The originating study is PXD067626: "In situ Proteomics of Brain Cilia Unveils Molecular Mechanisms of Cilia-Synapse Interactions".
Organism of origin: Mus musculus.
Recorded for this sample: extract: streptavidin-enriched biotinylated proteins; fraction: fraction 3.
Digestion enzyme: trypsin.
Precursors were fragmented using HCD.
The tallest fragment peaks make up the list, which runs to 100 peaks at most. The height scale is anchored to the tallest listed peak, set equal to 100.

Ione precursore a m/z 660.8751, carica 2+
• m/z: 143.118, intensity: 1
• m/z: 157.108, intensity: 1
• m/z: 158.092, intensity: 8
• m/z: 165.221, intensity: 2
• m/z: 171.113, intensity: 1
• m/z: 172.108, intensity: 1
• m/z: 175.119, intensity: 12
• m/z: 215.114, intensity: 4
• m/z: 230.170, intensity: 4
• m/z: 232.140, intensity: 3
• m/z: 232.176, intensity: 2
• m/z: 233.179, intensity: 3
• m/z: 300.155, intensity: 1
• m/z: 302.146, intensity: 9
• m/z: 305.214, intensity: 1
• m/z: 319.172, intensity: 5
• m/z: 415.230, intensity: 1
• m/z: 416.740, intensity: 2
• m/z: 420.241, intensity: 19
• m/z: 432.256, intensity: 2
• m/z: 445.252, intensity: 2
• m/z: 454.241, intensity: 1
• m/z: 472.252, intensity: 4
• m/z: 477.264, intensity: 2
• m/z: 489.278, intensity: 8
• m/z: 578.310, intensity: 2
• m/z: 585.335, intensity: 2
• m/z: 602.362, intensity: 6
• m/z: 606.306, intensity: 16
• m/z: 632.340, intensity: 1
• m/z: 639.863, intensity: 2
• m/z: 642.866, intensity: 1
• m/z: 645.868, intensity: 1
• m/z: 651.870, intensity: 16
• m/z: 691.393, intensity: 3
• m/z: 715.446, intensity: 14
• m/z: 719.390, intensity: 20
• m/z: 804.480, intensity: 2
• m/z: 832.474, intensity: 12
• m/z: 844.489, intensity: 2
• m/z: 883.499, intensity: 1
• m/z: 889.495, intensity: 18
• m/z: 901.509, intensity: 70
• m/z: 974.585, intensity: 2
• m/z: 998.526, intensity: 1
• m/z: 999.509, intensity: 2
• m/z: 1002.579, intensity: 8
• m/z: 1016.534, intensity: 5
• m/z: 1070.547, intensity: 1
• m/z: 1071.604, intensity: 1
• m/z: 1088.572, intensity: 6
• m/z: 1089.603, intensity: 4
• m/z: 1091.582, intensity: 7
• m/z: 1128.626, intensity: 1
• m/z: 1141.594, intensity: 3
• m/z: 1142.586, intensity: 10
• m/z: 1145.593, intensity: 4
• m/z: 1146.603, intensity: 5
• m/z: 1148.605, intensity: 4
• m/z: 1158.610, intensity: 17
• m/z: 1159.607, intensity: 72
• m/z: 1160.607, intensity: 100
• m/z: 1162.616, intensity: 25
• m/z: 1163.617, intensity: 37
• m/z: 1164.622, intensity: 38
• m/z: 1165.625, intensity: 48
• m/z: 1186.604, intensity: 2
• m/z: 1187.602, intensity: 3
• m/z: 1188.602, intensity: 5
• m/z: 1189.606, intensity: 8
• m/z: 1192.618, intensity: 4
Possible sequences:
1. [+304.2071]-DGEIIGLSGR - secure
Error: -1.0 ppm; Share of listed intensity explained: 39%; Bond coverage: 9 of 9; Measured neutral mass: 1319.736 Da
Marked peaks:
y1: 175.12
y2: 232.14
y3: 319.17
y4: 432.26
y5: 489.28
y6: 602.36
y7: 715.45
y8: 844.49
y9: 901.51
b1: 420.24
b2: 477.26
b3: 606.31
b4: 719.39
b5: 832.47
b6: 889.50
b7: 1002.58
b8: 1089.60
y1-H2O: 157.11
y1-NH3: 158.09
y2-NH3: 215.11
y3-NH3: 302.15
y4-NH3: 415.23
y5-NH3: 472.25
y6-NH3: 585.34
y9-H2O: 883.50
b8-H2O: 1071.60
b9-H2O: 1128.63
a3: 578.31
a4: 691.39
a5: 804.48
a7: 974.59
p-H2O^2: 651.87
internal GEI: 300.16
intact tag: 305.21